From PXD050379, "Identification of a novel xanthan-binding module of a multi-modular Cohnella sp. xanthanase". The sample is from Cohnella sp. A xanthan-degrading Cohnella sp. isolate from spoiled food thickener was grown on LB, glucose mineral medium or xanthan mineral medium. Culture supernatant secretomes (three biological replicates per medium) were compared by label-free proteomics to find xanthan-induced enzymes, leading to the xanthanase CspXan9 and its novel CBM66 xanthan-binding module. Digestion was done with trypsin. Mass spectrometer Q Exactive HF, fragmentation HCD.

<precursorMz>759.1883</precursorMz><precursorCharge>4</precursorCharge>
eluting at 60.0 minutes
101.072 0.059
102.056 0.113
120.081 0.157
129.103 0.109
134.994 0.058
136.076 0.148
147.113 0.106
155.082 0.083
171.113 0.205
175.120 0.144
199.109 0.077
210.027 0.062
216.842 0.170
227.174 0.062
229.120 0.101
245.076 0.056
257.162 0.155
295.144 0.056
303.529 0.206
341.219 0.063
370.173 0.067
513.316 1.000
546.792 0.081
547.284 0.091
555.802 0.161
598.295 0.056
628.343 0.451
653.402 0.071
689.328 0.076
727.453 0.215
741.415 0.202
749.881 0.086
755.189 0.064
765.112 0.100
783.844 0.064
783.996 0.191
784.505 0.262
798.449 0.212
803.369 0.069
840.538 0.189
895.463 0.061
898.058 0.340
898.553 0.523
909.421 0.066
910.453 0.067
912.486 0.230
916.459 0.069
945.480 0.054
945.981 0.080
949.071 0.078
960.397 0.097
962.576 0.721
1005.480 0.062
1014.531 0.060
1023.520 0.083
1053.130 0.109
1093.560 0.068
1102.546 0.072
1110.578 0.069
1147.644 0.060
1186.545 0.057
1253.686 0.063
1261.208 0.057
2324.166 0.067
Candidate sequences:
* LGVAQAILHRPALLILDEPTNGLDPAGIR (near certain)
Calculated monoisotopic mass: 3032.7135 Da
Precursor error: +3.5 ppm
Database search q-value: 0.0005
Order taken from the database: L1-G2, V3-A4, Q5-I7, L8-L14, P19-T20, P25-I28
Peaks accounted for:
m/z 175.120: y_1
m/z 513.316: y_5
m/z 257.162: y_5^2
m/z 628.343: y_6
m/z 741.415: y_7
m/z 798.449: y_8
m/z 912.486: y_9
m/z 1110.578: y_11
m/z 555.802: y_11^2
m/z 171.113: b_2
m/z 341.219: b_4
m/z 653.402: b_7
m/z 727.453: b_14^2
m/z 783.996: b_15^2
m/z 840.538: b_16^2
m/z 898.058: b_17^2
m/z 962.576: b_18^2
m/z 765.112: b_22^3
m/z 1261.208: b_24^2
m/z 895.463: y_9-NH3
m/z 1093.560: y_11-NH3
m/z 546.792: y_11-H2O^2
m/z 547.284: y_11-NH3^2
m/z 1053.130: b_20-NH3^2
m/z 199.109: internal PT
m/z 227.174: internal IL
m/z 229.120: internal LD
m/z 245.076: internal DE
m/z 370.173: internal PTNG
m/z 101.072: imm Q
m/z 102.056: imm E
m/z 784.505: b_15^2 isotope
m/z 898.553: b_17^2 isotope